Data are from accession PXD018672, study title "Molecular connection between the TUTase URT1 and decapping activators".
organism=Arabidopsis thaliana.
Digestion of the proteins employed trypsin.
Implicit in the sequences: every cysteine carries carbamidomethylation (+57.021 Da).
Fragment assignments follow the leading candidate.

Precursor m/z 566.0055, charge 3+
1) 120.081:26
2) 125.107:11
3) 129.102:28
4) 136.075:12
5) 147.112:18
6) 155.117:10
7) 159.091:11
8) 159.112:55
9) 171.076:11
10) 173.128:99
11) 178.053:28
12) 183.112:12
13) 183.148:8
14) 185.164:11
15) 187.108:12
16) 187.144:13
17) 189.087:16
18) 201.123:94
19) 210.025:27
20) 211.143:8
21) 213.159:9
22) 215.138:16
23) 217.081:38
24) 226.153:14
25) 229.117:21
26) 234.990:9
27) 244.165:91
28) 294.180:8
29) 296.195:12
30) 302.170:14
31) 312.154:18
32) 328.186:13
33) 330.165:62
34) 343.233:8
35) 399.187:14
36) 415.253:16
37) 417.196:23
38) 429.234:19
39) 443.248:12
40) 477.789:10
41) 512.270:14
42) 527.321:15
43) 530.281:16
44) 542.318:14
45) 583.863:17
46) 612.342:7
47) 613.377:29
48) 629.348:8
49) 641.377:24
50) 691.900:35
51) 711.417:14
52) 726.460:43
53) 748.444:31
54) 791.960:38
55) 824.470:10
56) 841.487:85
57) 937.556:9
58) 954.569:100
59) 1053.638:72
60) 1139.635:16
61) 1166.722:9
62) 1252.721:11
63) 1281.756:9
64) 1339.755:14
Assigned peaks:
  147.112 y1 +K
  244.165 y2 +P
  343.233 y3 +V
  613.377 y5 +NR
  726.460 y6 +I
  841.487 y7 +D
  954.569 y8 +I
  477.789 y8 2+
  1053.638 y9 +V
  527.321 y9 2+
  1166.722 y10 +I
  583.863 y10 2+
  1281.756 y11 +D
  641.377 y11 2+
  691.900 y12 2+ +T
  748.444 y13 2+ +L
  791.960 y14 2+ +S
  201.123 b2 +LS
  415.253 b4 +LT
  530.281 b5 +D
  129.102 y1-H2O
  226.153 y2-H2O
  183.112 b2-H2O
  296.195 b3-H2O
  512.270 b5-H2O
  173.128 a2
  185.164 int IV-CO
  187.144 int LT-CO
  189.087 int TD-CO
  213.159 int IV
  215.138 int LT
  217.081 int TD
  229.117 int DI
  302.170 int SLT
  312.154 int LTD-H2O
  328.186 int DIV
  330.165 int LTD
  417.196 int SLTD
  429.234 int TDIV
  443.248 int LTDI
Best candidate: LSLTDIVIDINRVPK (prob. 99%)
Modified residues: none; Molecular formula: C76H134N20O23; Precursor error: +0.9 ppm; Explained intensity: 78%; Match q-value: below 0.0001; Precursor neutral mass: 1694.995 Da; Stretches of unproven order: N11-R12